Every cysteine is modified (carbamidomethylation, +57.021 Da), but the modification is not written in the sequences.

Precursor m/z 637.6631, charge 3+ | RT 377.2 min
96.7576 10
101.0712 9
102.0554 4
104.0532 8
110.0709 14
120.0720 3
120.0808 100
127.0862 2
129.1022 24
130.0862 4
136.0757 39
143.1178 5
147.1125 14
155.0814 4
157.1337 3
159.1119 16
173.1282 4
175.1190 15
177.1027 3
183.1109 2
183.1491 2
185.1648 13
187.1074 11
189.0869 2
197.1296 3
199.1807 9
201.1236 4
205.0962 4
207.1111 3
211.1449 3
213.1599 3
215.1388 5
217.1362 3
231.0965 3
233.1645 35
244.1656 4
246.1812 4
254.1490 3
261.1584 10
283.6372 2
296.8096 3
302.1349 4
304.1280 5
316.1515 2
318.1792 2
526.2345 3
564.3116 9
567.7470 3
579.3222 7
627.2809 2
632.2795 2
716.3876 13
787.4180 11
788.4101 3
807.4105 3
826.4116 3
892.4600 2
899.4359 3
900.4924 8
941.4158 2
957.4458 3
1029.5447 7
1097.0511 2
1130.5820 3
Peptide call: IFGTYAQTELAHGTFVR
Chance of being right: 99%
Modifications: none
Precursor error: -0.6 ppm
Matched intensity: 57%
Fragment ions: 101.0712 (imm. Q), 102.0554 (imm. E), 110.0709 (imm. H), 120.0808 (imm. F), 136.0757 (imm. Y), 175.1190 (y1), 177.1027 (int(FG-28)), 205.0962 (int(FG)), 231.0965 (int(TE)), 233.1645 (a2), 261.1584 (b2), 318.1792 (b3), 579.3222 (y5), 716.3876 (y6), 787.4180 (y7), 788.4101 (y14-18^2+), 899.4359 (y16^2+), 900.4924 (y8), 1029.5447 (y9), 1130.5820 (y10)

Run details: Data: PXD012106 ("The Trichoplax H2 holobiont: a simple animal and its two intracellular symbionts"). Species sampled: Trichoplax sp. H2. Sample conditions: material: whole animals. The proteins were cleaved with trypsin. Setup: Q Exactive, HCD.